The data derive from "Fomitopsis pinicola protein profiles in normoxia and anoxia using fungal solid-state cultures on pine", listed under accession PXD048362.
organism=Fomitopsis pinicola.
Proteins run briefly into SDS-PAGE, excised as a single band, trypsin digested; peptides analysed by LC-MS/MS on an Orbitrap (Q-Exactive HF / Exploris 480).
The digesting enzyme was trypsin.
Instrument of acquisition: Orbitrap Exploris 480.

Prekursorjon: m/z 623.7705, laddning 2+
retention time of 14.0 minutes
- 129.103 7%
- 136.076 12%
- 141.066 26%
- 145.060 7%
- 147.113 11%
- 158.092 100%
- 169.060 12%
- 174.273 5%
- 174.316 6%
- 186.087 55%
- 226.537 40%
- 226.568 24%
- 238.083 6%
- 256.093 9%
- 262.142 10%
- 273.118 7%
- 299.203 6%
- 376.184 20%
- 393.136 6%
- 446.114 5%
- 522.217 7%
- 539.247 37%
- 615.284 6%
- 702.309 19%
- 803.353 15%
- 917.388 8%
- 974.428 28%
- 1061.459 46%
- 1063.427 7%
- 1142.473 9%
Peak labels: 147.113 y1, 262.142 y2, 376.184 y3, 539.247 y4, 702.309 y5, 803.353 y6, 917.388 y7, 974.428 y8, 1061.459 y9, 186.087 b2, 273.118 b3, 129.103 y1-H2O, 522.217 y4-NH3, 169.060 b2-NH3, 256.093 b3-NH3, 158.092 a2, 145.060 int(SG), 136.076 immonium Y
Peptide matches:
#1 NASGNTYYNDK: 99%
Modified residues: none
Monoisotopic mass: 1245.5262 Da
Cleavages seen: 9 of 10
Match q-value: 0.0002
Protein: Multifunctional fusion protein (FOMPIDRAFT_1060130, S8E819)
Position in protein: 482-492
Residues the ladder does not order: N1-A2